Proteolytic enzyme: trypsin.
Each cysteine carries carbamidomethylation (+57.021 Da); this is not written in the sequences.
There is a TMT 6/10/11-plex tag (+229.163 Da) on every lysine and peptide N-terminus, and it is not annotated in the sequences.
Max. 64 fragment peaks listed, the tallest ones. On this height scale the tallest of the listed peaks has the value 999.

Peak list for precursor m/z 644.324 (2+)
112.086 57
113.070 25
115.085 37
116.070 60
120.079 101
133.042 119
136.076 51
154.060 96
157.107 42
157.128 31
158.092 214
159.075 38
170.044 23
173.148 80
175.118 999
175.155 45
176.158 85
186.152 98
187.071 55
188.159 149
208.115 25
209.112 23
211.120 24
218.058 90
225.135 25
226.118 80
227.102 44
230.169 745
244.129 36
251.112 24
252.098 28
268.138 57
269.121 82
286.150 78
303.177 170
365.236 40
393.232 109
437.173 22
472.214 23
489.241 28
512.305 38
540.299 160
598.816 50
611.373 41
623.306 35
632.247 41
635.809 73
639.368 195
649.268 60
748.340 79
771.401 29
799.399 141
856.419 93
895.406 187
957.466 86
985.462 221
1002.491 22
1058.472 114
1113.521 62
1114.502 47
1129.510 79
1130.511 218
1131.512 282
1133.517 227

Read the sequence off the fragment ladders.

The precursor at m/z 644.324, charge 2+, has a neutral mass of 1286.633 Da.

y-ion series, C-terminus onward, starting at 19.018 (water plus a proton):
y1 175.118: +156.100 = R
y2 303.177: +128.059 = Q
y(n) 489.241: +186.064 = possibly W, or A + D, or E + G
y(n) 649.268: +160.027 = C(+57.02)
y(n) 748.340: +99.072 = V
y(n) 895.406: +147.066 = F
Delta mass, final y ion to intact peptide (MH+): 392.23 = Y with the terminal +229.16

The b series is read from the N-terminus and starts from a proton (1.007):
b1 393.232: +392.225 = Y with the terminal +229.16
b2 540.299: +147.067 = F
b3 639.368: +99.069 = V
b4 799.399: +160.031 = C(+57.02)
b5 856.419: +57.020 = G
b6 985.462: +129.043 = E
b7 1113.521: +128.059 = Q
What is left from the last b ion to MH+ less water: 156.11 = R

The matched sequence, YFVCGEQR, has a theoretical mass of 1286.628 Da.

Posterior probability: 0.99
Labelled peaks:
112.086	imm(R-NH3)
120.079	imm(F)
133.042	imm(C(cam))
136.076	imm(Y)
157.107	y(1)-H2O
158.092	y(1)-NH3
159.075	int(GE-CO)
175.118	y(1)
187.071	int(GE)
218.058	int(CG)
230.169	whole tag
286.150	y(2)-NH3
303.177	y(2)
365.236	a(1)
393.232	b(1)
472.214	y(4)-NH3
489.241	y(4)
512.305	a(2)
540.299	b(2)
611.373	a(3)
632.247	y(5)-NH3
635.809	prec-NH3++
639.368	b(3)
649.268	y(5)
748.340	y(6)
771.401	a(4)
799.399	b(4)
856.419	b(5)
895.406	y(7)
957.466	a(6)
985.462	b(6)
1113.521	b(7)